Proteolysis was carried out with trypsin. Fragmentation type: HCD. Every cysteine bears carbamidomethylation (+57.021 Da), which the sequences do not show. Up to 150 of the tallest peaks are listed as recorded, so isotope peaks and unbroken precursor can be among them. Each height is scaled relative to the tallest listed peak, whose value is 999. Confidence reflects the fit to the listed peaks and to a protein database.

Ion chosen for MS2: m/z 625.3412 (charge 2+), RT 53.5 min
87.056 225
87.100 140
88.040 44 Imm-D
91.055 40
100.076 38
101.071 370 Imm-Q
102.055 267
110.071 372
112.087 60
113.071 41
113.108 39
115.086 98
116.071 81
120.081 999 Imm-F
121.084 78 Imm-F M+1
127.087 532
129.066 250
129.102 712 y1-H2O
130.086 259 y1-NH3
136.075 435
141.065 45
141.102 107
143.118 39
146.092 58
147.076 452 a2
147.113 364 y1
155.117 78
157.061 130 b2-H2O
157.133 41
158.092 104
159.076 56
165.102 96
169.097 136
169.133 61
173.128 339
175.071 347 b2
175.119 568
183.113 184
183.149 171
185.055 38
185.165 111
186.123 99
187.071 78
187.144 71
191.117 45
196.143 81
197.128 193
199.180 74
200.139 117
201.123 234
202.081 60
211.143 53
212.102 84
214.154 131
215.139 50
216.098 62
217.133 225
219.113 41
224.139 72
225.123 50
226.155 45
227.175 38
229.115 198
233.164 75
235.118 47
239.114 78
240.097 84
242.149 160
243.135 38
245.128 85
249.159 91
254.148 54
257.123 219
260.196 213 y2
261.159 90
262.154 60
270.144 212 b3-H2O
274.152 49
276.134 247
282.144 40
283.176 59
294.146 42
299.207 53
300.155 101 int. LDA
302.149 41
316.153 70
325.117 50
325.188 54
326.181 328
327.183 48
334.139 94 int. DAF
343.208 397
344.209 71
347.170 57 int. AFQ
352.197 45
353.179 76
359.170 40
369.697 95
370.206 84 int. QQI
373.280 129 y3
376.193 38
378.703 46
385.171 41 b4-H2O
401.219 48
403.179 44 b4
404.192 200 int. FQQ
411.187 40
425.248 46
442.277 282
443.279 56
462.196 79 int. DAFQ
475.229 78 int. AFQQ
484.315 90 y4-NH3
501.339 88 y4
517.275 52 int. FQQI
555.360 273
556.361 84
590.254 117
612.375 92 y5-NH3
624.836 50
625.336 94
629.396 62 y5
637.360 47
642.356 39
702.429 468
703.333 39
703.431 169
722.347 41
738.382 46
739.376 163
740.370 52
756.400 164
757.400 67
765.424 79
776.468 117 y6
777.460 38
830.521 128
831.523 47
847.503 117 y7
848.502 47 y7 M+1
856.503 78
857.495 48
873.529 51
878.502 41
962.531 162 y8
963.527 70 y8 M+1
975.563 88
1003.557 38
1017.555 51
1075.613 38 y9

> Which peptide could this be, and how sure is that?
1) SSLDAFQQILK (99%)